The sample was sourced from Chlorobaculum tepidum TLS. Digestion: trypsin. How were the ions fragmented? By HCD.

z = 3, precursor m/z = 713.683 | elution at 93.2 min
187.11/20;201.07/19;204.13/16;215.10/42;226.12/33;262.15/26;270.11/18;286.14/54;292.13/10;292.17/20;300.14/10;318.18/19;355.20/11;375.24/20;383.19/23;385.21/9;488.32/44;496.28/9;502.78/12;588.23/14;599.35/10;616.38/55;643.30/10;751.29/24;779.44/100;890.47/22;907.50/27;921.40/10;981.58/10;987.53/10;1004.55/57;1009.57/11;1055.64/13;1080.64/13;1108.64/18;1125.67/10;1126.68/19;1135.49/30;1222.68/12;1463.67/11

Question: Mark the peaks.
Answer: [(262.15, "y2 +SR"), (375.24, "y3 +I"), (488.32, "y4 +L"), (616.38, "y5 +Q"), (779.44, "y6 +Y"), (907.50, "y7 +Q"), (1004.55, "y8 +P"), (502.78, "y8^2"), (1463.67, "y12"), (215.10, "b2 +VD"), (286.14, "b3 +A"), (385.21, "b4 +V"), (1135.49, "b10"), (599.35, "y5-NH3"), (890.47, "y7-NH3"), (987.53, "y8-NH3"), (187.11, "a2"), (226.12, "internal PQ"), (292.13, "internal QY"), (292.17, "internal YK")]

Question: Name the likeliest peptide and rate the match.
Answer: VDAVYKNDDDPQYQLISR
Est. probability: 0.99

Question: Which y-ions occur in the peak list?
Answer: y2, y3, y4, y5, y6, y7, y8 and y12.

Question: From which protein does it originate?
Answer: beta-N-acetylhexosaminidase (nagA, Q8KAN2), residues 50 to 67.

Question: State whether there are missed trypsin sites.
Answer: No cut occurred after K6, so the count is 1.